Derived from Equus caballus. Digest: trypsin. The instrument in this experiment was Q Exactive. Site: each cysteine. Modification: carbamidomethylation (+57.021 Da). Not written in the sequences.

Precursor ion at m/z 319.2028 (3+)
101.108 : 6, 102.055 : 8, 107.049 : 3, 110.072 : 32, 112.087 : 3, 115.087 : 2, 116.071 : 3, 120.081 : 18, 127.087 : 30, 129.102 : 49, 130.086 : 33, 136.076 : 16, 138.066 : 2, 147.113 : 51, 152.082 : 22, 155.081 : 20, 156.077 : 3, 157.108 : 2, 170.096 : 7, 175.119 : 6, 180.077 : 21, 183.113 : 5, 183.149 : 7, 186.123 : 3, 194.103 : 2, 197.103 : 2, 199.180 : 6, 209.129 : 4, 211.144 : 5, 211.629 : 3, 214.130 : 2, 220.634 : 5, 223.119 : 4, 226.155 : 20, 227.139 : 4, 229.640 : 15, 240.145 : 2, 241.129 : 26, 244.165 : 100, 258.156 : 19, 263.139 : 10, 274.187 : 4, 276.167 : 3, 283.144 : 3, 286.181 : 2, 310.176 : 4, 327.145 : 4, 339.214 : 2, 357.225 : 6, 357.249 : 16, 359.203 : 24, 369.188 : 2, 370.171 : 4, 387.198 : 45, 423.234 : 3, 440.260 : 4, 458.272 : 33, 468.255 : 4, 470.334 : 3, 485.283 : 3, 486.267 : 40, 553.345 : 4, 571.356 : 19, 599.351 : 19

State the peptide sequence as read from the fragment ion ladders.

The precursor m/z of 319.2028 at charge 3+ translates to a neutral mass of 954.587 Da.

y ions: C-terminus first, starting mass water plus a proton (19.018):
y1 147.113: +128.095 = K
y2 244.165: +97.052 = P
y3 357.249: +113.084 = L/I
y4 470.334: +113.085 = L/I
Interval from the last y ion to the full peptide (MH+): 485.26 = a gap that this step does not resolve

Starting from a proton (1.007), the b series reads from the N-terminus:
b2 258.156: +257.149 = tentatively E + K, or R + T, order unknown
b3 387.198: +129.042 = E
b4 486.267: +99.069 = V
b5 599.351: +113.084 = L/I
From the last b ion to the whole peptide (MH+ - H2O): 338.23 = a gap that this step does not resolve

These steps get as far as [gap 257.149]EVLLPK, leaving the gaps open. L = Leu or Ile.

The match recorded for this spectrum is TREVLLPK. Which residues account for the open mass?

257.149 = TR (calculated 257.149)
Its calculated mass is 954.586 Da, and the precursor gives 954.587.

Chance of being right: 99%
Annotated peaks:
- 147.113: y1
- 244.165: y2
- 357.249: y3
- 470.334: y4
- 258.156: b2
- 387.198: b3
- 194.103: b3²⁺
- 486.267: b4
- 599.351: b5
- 129.102: y1-H2O
- 130.086: y1-NH3
- 226.155: y2-H2O
- 227.139: y2-NH3
- 240.145: b2-H2O
- 241.129: b2-NH3
- 369.188: b3-H2O
- 370.171: b3-NH3
- 468.255: b4-H2O
- 359.203: a3
- 458.272: a4
- 571.356: a5
- 183.149: int(LP-CO)
- 211.144: int(LP)
- 101.108: immonium K
- 102.055: immonium E
- 112.087: immonium R-NH3